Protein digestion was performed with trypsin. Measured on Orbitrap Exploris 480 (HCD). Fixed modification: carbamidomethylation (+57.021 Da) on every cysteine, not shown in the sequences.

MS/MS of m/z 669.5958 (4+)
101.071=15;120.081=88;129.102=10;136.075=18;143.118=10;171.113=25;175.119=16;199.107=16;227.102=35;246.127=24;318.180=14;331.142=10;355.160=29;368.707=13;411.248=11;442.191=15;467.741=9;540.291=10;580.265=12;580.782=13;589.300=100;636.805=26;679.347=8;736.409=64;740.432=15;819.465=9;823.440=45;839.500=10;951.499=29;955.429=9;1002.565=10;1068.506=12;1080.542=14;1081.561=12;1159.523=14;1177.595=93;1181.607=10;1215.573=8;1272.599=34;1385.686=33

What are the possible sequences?
IGFFAQHQLDDLIPEQSPVEHVR (high)

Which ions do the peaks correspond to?
589.300 y10++, 1177.595 y10, 120.081 Imm-F, 736.409 y6, 823.440 y7, 227.102 int. PE, 1272.599 b11, 1385.686 b12, 355.160 int. PEQ, 951.499 y8, 636.805 b11++, 171.113 b2, 175.119 y1, 199.107 int. PE-CO, 101.071 Imm-Q, 442.191 int. PEQS, 1080.542 y9, 318.180 b3, 368.707 y6++, 580.782 y10-NH3++, 411.248 y3, 540.291 y4, 143.118 a2, 467.741 y8-NH3++